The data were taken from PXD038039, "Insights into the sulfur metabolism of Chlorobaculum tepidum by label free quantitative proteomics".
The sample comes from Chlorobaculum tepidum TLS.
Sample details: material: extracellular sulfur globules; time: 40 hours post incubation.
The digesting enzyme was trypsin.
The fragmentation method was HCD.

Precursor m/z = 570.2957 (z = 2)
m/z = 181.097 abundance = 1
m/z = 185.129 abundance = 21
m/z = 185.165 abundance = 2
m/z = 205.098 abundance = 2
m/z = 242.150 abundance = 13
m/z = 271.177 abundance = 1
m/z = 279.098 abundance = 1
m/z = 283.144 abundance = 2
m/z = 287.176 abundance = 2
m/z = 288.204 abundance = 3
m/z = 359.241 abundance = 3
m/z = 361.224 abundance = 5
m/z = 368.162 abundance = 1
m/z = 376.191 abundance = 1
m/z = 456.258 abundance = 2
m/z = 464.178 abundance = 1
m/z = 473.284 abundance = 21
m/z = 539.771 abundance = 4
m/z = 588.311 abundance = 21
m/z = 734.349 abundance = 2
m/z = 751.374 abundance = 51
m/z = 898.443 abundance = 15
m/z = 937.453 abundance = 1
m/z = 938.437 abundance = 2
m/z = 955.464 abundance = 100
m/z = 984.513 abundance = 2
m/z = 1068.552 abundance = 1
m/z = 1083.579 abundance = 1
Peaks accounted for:
185.129: b2
205.098: int GF
242.150: b3
271.177: y2-NH3
279.098: int YD
288.204: y2
359.241: y3
368.162: int GFY
376.191: y6²⁺
456.258: y4-NH3
464.178: int YDNA
473.284: y4
588.311: y5
734.349: y6-NH3
751.374: y6
898.443: y7
937.453: y8-H2O
938.437: y8-NH3
955.464: y8
1068.552: y9
ID: ALGFYDNALR
Chance of being right: 0.99
PTMs: none
Monoisotopic mass: 1138.5771 Da
Bond coverage: 8 of 9
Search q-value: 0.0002
From protein: Fibrobacter succinogenes major paralogous domain-containing protein (CT0060, Q8KGA8)
Residues: 200-209
Taxon: Chlorobaculum tepidum
Observed mass: 1138.577 Da